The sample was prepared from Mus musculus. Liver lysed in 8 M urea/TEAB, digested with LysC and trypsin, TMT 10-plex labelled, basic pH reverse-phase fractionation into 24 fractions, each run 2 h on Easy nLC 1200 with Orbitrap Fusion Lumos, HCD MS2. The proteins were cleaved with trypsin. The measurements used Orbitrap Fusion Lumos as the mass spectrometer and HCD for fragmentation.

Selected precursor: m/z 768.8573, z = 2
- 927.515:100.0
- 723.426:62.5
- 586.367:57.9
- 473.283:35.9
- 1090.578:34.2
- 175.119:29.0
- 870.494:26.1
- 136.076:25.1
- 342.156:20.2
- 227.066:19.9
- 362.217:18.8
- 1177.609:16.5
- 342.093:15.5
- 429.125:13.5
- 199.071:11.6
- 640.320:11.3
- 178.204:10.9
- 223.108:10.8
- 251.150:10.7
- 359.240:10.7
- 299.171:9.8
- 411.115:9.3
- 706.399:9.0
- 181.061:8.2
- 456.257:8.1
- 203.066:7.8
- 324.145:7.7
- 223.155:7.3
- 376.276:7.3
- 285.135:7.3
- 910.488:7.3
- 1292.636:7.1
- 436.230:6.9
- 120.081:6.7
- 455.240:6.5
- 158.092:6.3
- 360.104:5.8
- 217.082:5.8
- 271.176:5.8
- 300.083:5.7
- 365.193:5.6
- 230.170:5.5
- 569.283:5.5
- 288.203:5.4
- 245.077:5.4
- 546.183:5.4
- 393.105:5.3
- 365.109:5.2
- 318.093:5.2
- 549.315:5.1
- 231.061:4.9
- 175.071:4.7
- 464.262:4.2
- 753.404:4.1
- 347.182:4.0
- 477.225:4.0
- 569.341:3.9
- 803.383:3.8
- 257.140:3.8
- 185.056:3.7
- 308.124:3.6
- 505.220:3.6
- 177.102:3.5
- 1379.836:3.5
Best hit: EDDSYGFHLNAIR (99%)
Chemical formula: C67H97N19O23
Calculated monoisotopic mass: 1535.7005 Da
Error: -0.3 ppm
Cleavages seen: 11 of 12
Source protein: Na(+)/H(+) exchange regulatory cofactor NHE-RF3 (Pdzk1, Q9JIL4)
Residues: 384-396
Protein's organism: Mus musculus
Measured neutral mass: 1535.700 Da
Matched peaks: 175.119: y1; 288.203: y2; 359.240: y3; 473.283: y4; 586.367: y5; 723.426: y6; 362.217: y6²⁺; 870.494: y7; 927.515: y8; 464.262: y8²⁺; 1090.578: y9; 1177.609: y10; 1292.636: y11; 245.077: b2; 360.104: b3; 158.092: y1-NH3; 271.176: y2-NH3; 456.257: y4-NH3; 569.341: y5-NH3; 706.399: y6-NH3; 910.488: y8-NH3; 227.066: b2-H2O; 342.093: b3-H2O; 429.125: b4-H2O; 217.082: a2; 175.071: int(DS-CO); 185.056: int(DS-H2O); 203.066: int(DS); 223.155: int(HL-CO); 231.061: int(DD); 251.150: int(HL); 257.140: int(FH-CO); 285.135: int(FH); 299.171: int(LNA); 300.083: int(DDS-H2O); 308.124: int(SYG); 318.093: int(DDS); 342.156: int(GFH); 365.193: int(HLN); 436.230: int(HLNA); 455.240: int(GFHL); 505.220: int(YGFH); 120.081: imm. F; 136.076: imm. Y